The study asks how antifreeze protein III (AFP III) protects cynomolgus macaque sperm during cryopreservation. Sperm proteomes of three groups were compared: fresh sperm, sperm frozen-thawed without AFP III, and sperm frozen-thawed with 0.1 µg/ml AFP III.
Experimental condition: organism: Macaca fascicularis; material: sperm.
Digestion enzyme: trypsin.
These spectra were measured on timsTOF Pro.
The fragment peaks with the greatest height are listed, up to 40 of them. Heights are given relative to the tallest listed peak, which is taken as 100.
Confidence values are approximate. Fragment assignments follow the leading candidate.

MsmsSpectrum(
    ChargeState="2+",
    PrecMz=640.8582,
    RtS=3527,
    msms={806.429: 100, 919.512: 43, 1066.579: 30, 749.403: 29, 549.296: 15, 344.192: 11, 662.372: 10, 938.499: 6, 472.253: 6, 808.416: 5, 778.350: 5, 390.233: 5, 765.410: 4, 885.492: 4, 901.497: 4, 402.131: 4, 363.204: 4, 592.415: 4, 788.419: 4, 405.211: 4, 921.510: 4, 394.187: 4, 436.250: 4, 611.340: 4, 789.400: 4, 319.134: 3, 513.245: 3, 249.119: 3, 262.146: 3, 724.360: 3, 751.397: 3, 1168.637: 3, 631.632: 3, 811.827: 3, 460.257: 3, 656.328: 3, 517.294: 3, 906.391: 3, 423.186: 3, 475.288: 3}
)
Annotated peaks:
262.146 y2 +SR
549.296 y5 +SSL
662.372 y6 +L
749.403 y7 +S
806.429 y8 +G
919.512 y9 +L
460.257 y9^2
1066.579 y10 +F
475.288 b4
788.419 y8-H2O
789.400 y8-NH3
901.497 y9-H2O
344.192 b3-H2O
249.119 int TF
405.211 int FLGS
Proposed peptide: LTFLGSLSSLSR, 99%
Theoretical neutral mass: 1279.7136 Da
Error: -9.2 ppm
Matched intensity: 74%
Observed mass: 1279.702 Da
Residues whose order the peaks leave open: L1-T2, S8-L10, S11-R12